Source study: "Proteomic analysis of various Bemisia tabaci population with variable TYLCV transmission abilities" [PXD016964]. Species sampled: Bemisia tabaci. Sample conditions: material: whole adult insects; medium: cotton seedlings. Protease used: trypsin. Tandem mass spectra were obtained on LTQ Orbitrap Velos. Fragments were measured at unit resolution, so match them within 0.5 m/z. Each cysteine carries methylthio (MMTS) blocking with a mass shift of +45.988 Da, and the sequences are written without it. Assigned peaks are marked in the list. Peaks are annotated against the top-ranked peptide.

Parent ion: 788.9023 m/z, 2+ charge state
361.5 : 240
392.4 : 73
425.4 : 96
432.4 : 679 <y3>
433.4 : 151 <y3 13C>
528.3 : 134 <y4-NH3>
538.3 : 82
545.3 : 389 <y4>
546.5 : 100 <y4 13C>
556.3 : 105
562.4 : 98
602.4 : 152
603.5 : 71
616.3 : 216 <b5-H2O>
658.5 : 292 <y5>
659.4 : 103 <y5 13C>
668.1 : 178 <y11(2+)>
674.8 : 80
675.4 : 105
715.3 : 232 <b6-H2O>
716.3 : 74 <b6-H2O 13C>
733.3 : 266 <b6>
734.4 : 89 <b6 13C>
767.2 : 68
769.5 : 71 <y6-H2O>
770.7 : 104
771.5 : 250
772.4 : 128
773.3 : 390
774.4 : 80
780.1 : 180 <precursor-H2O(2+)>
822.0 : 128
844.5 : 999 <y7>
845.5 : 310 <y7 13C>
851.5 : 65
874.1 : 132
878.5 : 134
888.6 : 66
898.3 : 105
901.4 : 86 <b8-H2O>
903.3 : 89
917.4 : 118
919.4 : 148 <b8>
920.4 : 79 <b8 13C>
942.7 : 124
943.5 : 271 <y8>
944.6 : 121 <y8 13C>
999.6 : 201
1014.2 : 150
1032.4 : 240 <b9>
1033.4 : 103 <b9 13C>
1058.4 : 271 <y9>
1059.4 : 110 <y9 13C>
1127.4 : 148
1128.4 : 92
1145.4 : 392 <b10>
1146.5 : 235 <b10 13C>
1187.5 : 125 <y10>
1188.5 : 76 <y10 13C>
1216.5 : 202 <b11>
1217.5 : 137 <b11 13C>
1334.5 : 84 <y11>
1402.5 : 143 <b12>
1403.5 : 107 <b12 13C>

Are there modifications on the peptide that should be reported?
None to report.

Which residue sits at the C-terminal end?
The residue is arginine (R).

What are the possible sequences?
1) ELFEDVGELIAWR [near certain, 99%]

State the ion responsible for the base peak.
You are looking at y7 at m/z 844.5, which corresponds to the last 7 residues (GELIAWR), charge 1+.